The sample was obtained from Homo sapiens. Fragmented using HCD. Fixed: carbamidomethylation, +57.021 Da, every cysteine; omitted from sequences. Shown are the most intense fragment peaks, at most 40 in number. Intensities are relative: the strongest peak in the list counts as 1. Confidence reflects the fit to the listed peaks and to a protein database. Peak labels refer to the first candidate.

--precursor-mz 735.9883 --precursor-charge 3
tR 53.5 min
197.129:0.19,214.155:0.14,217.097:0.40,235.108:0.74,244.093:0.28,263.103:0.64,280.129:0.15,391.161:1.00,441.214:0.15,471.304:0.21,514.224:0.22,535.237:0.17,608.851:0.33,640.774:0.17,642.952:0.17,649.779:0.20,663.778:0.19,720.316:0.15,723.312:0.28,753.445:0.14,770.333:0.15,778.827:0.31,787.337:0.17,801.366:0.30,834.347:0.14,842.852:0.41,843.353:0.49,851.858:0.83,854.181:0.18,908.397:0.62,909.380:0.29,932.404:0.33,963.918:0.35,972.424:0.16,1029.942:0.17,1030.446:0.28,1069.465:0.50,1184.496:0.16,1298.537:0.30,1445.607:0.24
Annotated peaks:
mz,ion
514.224,y5
801.366,y7
932.404,y8
1069.465,y9
535.237,y9++
1184.496,y10
1298.537,y11
649.779,y11++
1445.607,y12
723.312,y12++
787.337,y13++
851.858,y14++
972.424,y16++
1029.942,y17++
263.103,b2
391.161,b3
640.774,y11-H2O++
778.827,y13-NH3++
842.852,y14-H2O++
843.353,y14-NH3++
963.918,y16-NH3++
235.108,a2
244.093,DQ internal
1030.446,y17++ iso1
Best hit: FDQIEQFNDHMRMHVSDG (99%)
PTMs: none
Molecular formula: C93H136N28O31S2
Calculated mass: 2204.9368 Da
Precursor mass error: +2.9 ppm
Matched intensity: 71%
Bonds covered: 12 of 17
Neutral mass: 2204.943 Da
Residues the ladder does not order: R12-M13, H14-G18